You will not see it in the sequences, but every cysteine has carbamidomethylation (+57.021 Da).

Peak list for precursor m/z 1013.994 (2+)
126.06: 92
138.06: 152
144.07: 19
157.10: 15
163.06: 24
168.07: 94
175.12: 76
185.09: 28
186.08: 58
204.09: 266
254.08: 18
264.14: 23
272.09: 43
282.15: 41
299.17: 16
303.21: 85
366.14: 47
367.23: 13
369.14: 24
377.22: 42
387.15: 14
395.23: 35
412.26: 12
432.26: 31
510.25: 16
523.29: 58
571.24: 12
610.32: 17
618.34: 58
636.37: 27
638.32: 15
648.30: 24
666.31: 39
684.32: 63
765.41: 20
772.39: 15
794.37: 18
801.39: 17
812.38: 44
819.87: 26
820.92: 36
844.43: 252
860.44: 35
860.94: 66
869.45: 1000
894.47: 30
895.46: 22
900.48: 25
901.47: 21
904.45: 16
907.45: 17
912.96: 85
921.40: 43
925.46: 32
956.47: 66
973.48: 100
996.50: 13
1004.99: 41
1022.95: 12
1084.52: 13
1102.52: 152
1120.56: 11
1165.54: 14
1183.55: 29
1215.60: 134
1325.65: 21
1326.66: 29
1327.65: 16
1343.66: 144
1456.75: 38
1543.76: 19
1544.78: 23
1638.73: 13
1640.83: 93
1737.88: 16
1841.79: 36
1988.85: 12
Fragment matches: y1 = 175.12, y2 = 303.21, y3 = 432.26, y4 = 618.34, y6 = 844.43, y7 = 973.48, y8 = 1102.52, y9 = 1215.60, y10 = 1343.66, y11 = 1456.75, y12 = 1543.76, y12++ = 772.39, y13 = 1640.83, y13++ = 820.92, y14 = 1737.88, y14++ = 869.45, y15++ = 912.96, y16++ = 956.47, b4 = 387.15, b6 = 571.24, b7 = 684.32, b8 = 812.38, b9 = 925.46, b11 = 1183.55, y8-H2O = 1084.52, y10-H2O = 1325.65, y14-H2O++ = 860.44, y14-NH3++ = 860.94, y15-NH3++ = 904.45, b3-H2O = 272.09, b4-H2O = 369.14, b7-H2O = 666.31, b8-H2O = 794.37, b9-H2O = 907.45, b11-H2O = 1165.54, precursor-H2O++ = 1004.99, internal SP-CO = 157.10, internal SP = 185.09, internal SPP-H2O = 264.14, internal SPP = 282.15, internal PPSL = 395.23, internal PPSLQ = 523.29, internal PPSLQI = 636.37, y10-H2O isotope = 1326.66, y12 isotope = 1544.78
Candidates:
#1 DSSPPSLQIEEPEWEKR (99%)
Calculated monoisotopic mass: 2025.9643 Da
Intensity explained: 72%
Backbone bonds with an ion: 15 of 16

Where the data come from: The biological source of the sample is Homo sapiens. Protein digestion was performed with trypsin. Fragmentation mode: HCD.